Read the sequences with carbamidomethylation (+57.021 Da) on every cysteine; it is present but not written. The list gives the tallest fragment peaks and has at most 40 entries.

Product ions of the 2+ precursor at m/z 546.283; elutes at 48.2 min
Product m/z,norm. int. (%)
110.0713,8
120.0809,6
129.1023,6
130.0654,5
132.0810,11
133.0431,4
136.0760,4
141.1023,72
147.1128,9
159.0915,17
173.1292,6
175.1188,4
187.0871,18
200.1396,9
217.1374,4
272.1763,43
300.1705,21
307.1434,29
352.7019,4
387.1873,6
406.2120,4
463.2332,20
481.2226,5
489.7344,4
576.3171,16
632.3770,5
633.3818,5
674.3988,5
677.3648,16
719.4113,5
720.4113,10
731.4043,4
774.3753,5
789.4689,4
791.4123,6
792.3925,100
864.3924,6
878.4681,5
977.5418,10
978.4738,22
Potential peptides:
#1 LWN[Deamidated]TLGVCK	very high, 99%
Monoisotopic mass: 1090.5481 Da; Matched intensity: 60%; Bonds covered: 8 of 8; Source protein: Small ribosomal subunit protein RACK1 (Rack1, P68040); Protein positions: 131-139; Species: Mus musculus
Fragment matches: y1-H2O 129.1023 | immonium C(cam) 133.0431 | y1 147.1128 | immonium W 159.0915 | a2 272.1763 | b2 300.1705 | y2 307.1434 | internal-N[Deamidated]TLG 387.1873 | y3 406.2120 | y4 463.2332 | y8-NH3(2+) 481.2226 | y8(2+) 489.7344 | y5 576.3171 | y6 677.3648 | y7-H2O 774.3753 | y7 792.3925 | y8 978.4738

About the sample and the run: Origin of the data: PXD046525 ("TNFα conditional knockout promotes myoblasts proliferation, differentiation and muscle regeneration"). The sample analysed here came from Mus musculus. The digest was prepared with trypsin. The measurements used Orbitrap Exploris 480 as the mass spectrometer and HCD for fragmentation.